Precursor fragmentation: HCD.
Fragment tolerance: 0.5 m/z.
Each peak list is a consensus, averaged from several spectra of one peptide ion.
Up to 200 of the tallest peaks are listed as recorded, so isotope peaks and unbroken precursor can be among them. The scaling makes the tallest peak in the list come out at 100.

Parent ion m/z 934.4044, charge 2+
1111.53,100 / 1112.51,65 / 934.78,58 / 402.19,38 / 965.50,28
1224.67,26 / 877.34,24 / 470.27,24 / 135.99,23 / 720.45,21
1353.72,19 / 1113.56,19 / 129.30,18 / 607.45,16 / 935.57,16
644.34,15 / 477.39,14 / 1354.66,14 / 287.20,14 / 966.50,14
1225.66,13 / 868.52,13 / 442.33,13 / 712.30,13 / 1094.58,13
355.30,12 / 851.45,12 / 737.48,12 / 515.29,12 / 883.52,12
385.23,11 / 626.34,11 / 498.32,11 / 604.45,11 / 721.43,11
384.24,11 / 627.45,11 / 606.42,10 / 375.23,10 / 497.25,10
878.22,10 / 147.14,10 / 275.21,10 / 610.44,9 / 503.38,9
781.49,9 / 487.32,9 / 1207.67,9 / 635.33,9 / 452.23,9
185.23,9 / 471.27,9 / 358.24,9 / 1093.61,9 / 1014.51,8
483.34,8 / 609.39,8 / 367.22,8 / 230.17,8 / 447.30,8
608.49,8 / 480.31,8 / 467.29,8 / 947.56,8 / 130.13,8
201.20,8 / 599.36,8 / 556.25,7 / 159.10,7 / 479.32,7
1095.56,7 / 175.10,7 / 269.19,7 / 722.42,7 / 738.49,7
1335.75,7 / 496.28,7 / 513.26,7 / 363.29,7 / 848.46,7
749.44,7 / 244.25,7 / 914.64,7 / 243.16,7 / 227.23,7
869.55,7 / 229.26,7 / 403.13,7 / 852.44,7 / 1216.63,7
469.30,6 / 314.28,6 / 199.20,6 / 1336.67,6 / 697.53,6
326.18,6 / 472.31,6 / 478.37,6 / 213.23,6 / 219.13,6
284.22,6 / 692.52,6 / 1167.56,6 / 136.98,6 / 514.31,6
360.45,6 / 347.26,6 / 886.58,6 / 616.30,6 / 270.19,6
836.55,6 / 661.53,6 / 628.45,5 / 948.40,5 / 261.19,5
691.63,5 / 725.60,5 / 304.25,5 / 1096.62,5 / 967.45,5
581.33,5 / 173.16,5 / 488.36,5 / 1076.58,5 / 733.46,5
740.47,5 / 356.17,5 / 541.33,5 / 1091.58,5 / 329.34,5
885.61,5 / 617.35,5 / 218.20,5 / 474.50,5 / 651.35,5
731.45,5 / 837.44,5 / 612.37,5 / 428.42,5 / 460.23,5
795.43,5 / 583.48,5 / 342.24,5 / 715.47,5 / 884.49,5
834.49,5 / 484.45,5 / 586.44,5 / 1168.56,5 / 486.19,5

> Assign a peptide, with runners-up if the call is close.
DGNDIELPYNMENSEK - high

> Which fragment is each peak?
1111.53 y9 | 1112.51 y9 iso1 | 402.19 b4 | 1224.67 y10 | 1353.72 y11 | 644.34 b6 | 477.39 y4 | 1354.66 y11 iso1 | 287.20 b3 | 1225.66 y10 iso1 | 1094.58 y9-NH3 | 851.45 y7 | 737.48 y6 | 515.29 b5 | 385.23 b4-NH3 | 626.34 b6-H2O | 498.32 b5-NH3 | 384.24 b4-H2O | 606.42 y5 | 497.25 b5-H2O | 147.14 y1 | 487.32 a5 | 1014.51 y8 | 1095.56 y9-NH3 iso1 | 269.19 b3-H2O | 738.49 y6 iso1 | 1335.75 y11-H2O | 363.29 y3 | 403.13 b4 iso1 | 852.44 y7 iso1 | 478.37 y4 iso1 | 616.30 a6 | 836.55 b8-H2O | 173.16 b2 | 740.47 b7-NH3

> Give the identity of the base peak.
The peak at m/z 1111.53 belongs to y9, i.e. the last 9 residues (PYNMENSEK), charge 1+.

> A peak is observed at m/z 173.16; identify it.
The peak at m/z 173.16 comes from b2, that is, the first 2 residues (DG), charge 1+.

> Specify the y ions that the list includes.
y1, y3, y4, y5, y6, y7, y8, y9, y10 and y11.

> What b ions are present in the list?
b2, b3, b4, b5 and b6.